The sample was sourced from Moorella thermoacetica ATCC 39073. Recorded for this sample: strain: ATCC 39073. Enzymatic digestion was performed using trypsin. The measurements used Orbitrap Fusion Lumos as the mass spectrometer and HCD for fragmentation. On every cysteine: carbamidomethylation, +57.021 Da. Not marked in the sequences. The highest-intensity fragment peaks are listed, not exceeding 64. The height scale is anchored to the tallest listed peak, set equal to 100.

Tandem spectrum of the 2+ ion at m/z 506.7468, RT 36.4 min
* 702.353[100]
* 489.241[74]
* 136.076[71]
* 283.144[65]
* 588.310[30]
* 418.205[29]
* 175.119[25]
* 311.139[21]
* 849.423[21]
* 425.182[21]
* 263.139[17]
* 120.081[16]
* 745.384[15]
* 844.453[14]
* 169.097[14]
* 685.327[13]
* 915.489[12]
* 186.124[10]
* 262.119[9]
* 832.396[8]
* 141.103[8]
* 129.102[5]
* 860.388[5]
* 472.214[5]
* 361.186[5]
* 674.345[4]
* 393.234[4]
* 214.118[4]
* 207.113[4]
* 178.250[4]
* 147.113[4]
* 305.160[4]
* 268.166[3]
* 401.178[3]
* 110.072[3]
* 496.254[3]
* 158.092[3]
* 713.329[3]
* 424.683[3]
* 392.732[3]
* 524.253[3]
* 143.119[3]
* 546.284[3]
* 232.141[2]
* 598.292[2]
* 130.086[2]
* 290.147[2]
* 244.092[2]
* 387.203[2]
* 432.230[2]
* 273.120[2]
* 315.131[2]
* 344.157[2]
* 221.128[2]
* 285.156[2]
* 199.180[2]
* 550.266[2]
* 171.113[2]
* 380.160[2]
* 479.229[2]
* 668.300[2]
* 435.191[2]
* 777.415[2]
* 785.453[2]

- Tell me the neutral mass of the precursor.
  By the relation M = (m/z − 1.00728) × 2, M is 1011.479 Da.

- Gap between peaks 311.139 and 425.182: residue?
  The interval measures 114.043 and matches asparagine (N), residue mass 114.043.

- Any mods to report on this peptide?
  Nope.

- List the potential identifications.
  YFNVAGADR, 99%

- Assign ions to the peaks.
  702.353 y7
489.241 y5
136.076 imm. Y
283.144 a2
588.310 y6
418.205 y4
175.119 y1
311.139 b2
849.423 y8
425.182 b3
120.081 imm. F
685.327 y7-NH3
186.124 int(NV-CO)
262.119 int(FN)
832.396 y8-NH3
472.214 y5-NH3
361.186 y3
214.118 int(NV)
401.178 y4-NH3
496.254 a4
158.092 y1-NH3
524.253 b4
143.119 int(VA-CO)
290.147 y2
244.092 int(GAD)
273.120 y2-NH3
315.131 int(AGAD)
344.157 y3-NH3
285.156 int(NVA)
171.113 int(VA)

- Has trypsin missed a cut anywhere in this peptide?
  No site was missed.

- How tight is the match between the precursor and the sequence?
  The calculated m/z equals 506.7460; accordingly, the error equals +1.6 ppm.

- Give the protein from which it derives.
  UDP-glucose 4-epimerase (Moth_0673, Q2RKP1), residues 168 to 176; it is shared, with other genes numbering 2.

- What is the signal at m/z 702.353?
  The peak at m/z 702.353 comes from y7, that is, the last 7 residues (NVAGADR), charge 1+.